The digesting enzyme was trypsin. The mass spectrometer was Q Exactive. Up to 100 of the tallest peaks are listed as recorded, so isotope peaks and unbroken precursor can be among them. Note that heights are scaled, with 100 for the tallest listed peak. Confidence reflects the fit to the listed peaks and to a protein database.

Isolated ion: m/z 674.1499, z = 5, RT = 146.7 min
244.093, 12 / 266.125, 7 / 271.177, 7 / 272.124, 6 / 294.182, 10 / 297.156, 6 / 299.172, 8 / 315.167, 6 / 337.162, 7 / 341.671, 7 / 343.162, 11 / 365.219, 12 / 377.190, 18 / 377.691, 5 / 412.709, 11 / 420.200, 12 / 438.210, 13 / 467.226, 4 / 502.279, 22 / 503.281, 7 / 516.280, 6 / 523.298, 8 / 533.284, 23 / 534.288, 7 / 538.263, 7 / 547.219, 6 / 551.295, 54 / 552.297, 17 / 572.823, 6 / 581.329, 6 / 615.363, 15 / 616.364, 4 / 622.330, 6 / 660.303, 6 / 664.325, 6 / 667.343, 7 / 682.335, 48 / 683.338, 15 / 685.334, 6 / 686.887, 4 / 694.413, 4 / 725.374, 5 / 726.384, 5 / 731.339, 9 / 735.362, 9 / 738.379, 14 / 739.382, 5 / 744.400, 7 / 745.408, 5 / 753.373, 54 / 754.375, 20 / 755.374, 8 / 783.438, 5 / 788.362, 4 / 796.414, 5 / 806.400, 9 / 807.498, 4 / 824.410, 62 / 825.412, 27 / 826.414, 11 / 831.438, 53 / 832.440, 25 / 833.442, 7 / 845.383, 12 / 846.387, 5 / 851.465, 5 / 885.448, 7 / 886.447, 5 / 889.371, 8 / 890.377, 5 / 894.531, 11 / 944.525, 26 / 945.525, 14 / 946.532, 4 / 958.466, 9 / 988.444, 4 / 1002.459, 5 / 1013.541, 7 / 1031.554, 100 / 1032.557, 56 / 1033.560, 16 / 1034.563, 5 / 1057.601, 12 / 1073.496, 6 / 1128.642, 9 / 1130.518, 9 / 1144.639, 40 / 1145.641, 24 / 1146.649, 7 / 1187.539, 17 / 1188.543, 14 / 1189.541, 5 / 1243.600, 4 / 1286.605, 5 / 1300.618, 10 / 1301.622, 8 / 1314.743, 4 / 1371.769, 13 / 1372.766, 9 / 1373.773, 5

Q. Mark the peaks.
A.
294.182  y2+ +FK
365.219  y3+ +A
502.279  y4+ +H
615.363  y5+ +L
744.400  y6+ +E
831.438  y7+ +S
944.525  y8+ +L
1031.554  y9+ +S
516.280  y9++
1144.639  y10+ +I
572.823  y10++
1314.743  y12+ +GL
1371.769  y13+ +G
796.414  y23+++
266.125  b3+ +AHG
337.162  b4+ +A
438.210  b5+ +T
551.295  b6+ +I
682.335  b7+ +M
341.671  b7++
753.373  b8+ +A
377.190  b8++
824.410  b9+ +A
412.709  b9++
1013.541  y9-H2O+
420.200  b5-H2O+
533.284  b6-H2O+
664.325  b7-H2O+
735.362  b8-H2O+
806.400  b9-H2O+
523.298  a6+
725.374  a8+
244.093  int(GDA)
272.124  int(VGD)
299.172  int(AAVG)
343.162  int(AVGD)
467.226  int(SELH)
377.691  b8++ isotope
503.281  y4+ isotope
534.288  b6-H2O+ isotope
552.297  b6+ isotope
616.364  y5+ isotope
683.338  b7+ isotope
726.384  a8+ isotope
745.408  y6+ isotope
754.375  b8+ isotope
755.374  b8+ 2nd isotope
825.412  b9+ isotope
826.414  b9+ 2nd isotope
832.440  y7+ isotope
833.442  y7+ 2nd isotope
945.525  y8+ isotope
946.532  y8+ 2nd isotope
1032.557  y9+ isotope
1033.560  y9+ 2nd isotope
1034.563  y9+ 3rd isotope
1145.641  y10+ isotope
1146.649  y10+ 2nd isotope
1372.766  y13+ isotope
1373.773  y13+ 2nd isotope

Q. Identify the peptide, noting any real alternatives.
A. AHGATIMAAVGDAVGKMDDLAGGLISLSELHAFK
Estimated confidence: 99%
Runners-up: none close